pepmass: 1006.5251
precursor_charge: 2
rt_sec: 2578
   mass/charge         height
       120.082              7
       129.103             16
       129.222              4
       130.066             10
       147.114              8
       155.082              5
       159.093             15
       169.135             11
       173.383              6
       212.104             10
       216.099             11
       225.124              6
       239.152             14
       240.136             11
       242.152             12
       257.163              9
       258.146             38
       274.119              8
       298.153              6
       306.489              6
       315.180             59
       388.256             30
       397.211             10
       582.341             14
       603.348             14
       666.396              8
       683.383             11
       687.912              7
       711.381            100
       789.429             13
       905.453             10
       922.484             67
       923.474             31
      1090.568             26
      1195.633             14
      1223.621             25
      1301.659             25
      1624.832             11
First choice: SARPVAEPNPGFWSQLQK, probability 90%
Chemical formula: C91H138N26O26 | Calculated monoisotopic mass: 2011.0276 Da | Error: +4.0 ppm | Matched intensity: 82% | Residues whose order the peaks leave open: S1-R3, P4-A6, P8-N9, P10-F12, S14-Q15, L16-Q17
Fragment annotation: 711.381 -> b7; 922.484 -> b9; 315.180 -> b3; 258.146 -> y2-17; 388.256 -> y3; 1090.568 -> y9; 1223.621 -> b12; 1301.659 -> y11; 129.103 -> y1-18; 159.093 -> Imm-W; 582.341 -> b6; 603.348 -> y5; 1195.633 -> a12; 789.429 -> y6; 242.152 -> internal QL; 216.099 -> internal SQ; 683.383 -> a7; 397.211 -> internal PVAE; 905.453 -> b9-17; 212.104 -> internal PN; 257.163 -> y2-18; 274.119 -> internal WS; 147.114 -> y1; 120.082 -> Imm-F; 298.153 -> b3-17; 155.082 -> internal PG

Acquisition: Sample from Homo sapiens. Cleaved with trypsin. The peptide ions were fragmented by HCD.